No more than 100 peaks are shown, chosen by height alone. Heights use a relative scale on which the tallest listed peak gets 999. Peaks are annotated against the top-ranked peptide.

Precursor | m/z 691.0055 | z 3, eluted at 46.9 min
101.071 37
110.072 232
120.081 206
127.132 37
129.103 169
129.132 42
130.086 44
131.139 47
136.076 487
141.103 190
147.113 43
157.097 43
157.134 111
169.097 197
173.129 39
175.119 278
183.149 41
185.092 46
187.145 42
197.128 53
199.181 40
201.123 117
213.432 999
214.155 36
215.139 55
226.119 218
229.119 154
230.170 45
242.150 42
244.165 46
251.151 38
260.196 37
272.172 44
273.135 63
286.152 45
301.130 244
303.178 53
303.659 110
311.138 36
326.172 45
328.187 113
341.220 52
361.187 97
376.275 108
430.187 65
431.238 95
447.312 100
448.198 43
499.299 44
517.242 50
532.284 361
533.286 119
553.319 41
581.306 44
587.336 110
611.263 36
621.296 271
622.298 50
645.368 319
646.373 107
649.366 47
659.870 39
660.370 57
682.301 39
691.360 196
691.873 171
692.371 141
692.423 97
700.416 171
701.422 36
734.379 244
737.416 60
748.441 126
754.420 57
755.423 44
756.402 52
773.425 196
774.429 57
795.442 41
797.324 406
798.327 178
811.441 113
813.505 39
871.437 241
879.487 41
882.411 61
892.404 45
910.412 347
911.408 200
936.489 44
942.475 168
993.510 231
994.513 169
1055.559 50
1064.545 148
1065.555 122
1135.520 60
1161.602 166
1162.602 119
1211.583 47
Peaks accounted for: 136.08 (Y immonium), 797.32 (b6), 532.28 (y4), 910.41 (b7), 645.37 (y5), 175.12 (y1), 301.13 (b2), 110.07 (H immonium), 993.51 (y8), 226.12 (internal PAG), 120.08 (F immonium), 911.41 (b7 M+1), 169.10 (internal PA), 773.43 (y6), 141.10 (internal PA-CO), 798.33 (b6 M+1), 994.51 (y8 M+1), 1161.60 (y10), 229.12 (internal DL), 1064.55 (y9), 1065.56 (y9 M+1), 1162.60 (y10 M+1), 533.29 (y4 M+1), 201.12 (internal DL-CO), 646.37 (y5 M+1), 431.24 (y3), 430.19 (b3-H2O), 273.14 (a2), 882.41 (a7), 1135.52 (b10), 774.43 (y6 M+1), 215.14 (internal IT), 197.13 (internal IT-H2O), 303.18 (y2), 756.40 (y6-NH3), 517.24 (internal PAGYQ), 892.40 (b7-H2O), 326.17 (internal DLP), 286.15 (y2-NH3), 936.49 (y7), 581.31 (y10(2+)), 448.20 (b3), 187.15 (internal IT-CO), 242.15 (internal QI), 682.30 (b5), 101.07 (Q immonium), 214.16 (internal QI-CO), 311.14 (internal YF), 611.26 (b4)
Peptide call: HYFYADLPAGYQITQQR
Probability: 99%
Close rivals: n/a
Modified residues: none
Calculated monoisotopic mass: 2069.9959 Da
Bonds covered: 15 of 16
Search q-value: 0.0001
From protein: Glutamyl-tRNA(Gln) amidotransferase subunit B, mitochondrial (GATB, O75879)
Position in protein: 140-156
Taxon: Homo sapiens

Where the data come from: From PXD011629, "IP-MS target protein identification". The sample: material: SDS-PAGE gel band of immunoprecipitate; treatment: immunoprecipitation with monoclonal antibody; extract: antibody pull-down, in-gel digest. The digestion used trypsin. Fragmentation was carried out by HCD.